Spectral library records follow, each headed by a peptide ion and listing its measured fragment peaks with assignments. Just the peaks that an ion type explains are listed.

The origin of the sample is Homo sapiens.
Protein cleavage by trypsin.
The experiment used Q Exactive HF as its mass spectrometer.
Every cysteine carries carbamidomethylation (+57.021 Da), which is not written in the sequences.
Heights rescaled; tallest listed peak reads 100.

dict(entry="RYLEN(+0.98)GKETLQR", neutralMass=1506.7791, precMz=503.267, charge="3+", mzs=[136.08, 646.35, 517.31, 677.33, 175.12, 562.30, 734.35, 433.26, 497.60, 303.18, 706.35, 991.49, 534.31, 405.26, 946.49], intensities=[100, 76, 61, 44, 43, 28, 26, 19, 12, 12, 10, 10, 8, 8, 8], annotation=["immonium Y", "y5", "y4", "b5", "y1", "b4", "b6", "b3", "precursor-NH3+++", "y2", "a6", "b8", "a4", "a3", "y8"])
Confidence: 99%